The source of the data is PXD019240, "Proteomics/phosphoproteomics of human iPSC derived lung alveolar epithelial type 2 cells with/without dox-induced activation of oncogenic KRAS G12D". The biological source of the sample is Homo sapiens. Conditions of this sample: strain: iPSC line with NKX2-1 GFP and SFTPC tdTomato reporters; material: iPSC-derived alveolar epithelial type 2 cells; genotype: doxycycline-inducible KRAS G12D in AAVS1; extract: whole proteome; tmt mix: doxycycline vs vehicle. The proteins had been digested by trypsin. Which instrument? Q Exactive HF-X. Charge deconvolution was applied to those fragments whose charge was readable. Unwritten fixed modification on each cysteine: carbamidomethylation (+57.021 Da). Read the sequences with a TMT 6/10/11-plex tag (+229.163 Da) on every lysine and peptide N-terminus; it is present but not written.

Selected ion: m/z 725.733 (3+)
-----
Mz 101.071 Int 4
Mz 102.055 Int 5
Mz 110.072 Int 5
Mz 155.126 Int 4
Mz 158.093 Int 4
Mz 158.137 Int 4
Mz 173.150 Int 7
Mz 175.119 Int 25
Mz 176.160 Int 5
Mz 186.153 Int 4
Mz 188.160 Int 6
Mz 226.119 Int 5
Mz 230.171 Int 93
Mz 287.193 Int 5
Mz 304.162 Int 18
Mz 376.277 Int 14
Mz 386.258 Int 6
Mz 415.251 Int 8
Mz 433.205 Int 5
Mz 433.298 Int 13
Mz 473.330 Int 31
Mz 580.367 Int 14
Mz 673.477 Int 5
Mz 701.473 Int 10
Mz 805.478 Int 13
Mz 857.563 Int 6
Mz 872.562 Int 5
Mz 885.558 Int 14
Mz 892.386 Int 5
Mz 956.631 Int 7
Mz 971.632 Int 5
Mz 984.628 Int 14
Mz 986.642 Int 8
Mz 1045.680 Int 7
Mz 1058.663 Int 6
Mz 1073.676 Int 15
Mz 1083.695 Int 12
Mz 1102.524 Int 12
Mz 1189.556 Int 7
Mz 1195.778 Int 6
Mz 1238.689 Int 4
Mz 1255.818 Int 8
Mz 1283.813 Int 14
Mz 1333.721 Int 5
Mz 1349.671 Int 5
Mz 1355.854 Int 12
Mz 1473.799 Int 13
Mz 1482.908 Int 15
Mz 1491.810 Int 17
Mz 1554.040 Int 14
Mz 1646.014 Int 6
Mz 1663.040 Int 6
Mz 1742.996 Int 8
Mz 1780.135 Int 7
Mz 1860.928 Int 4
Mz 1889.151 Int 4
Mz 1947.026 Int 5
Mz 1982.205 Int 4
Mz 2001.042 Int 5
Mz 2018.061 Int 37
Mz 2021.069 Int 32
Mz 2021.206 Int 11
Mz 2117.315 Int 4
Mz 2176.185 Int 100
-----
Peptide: GQLTKSPLAQMEEER
Assignment confidence: 99%
Elemental formula: C87[13C]8H161N23[15N]2O30S
Monoisotopic mass: 2174.1771 Da
Intensity explained: 34%
Bond coverage: 9 of 14
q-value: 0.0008
Protein's organism: Homo sapiens
Measured neutral mass: 2174.177 Da
Annotated peaks: 101.071 -> imm(Q), 102.055 -> imm(E), 158.093 -> y(1)-NH3, 175.119 -> y(1), 230.171 -> tag ion, 287.193 -> b(1), 304.162 -> y(2), 415.251 -> b(2), 433.205 -> y(3), 892.386 -> y(7), 986.642 -> b(5), 1045.680 -> a(6), 1073.676 -> b(6), 1102.524 -> y(9), 1189.556 -> y(10), 1255.818 -> a(8), 1283.813 -> b(8), 1482.908 -> b(10), 1742.996 -> b(12)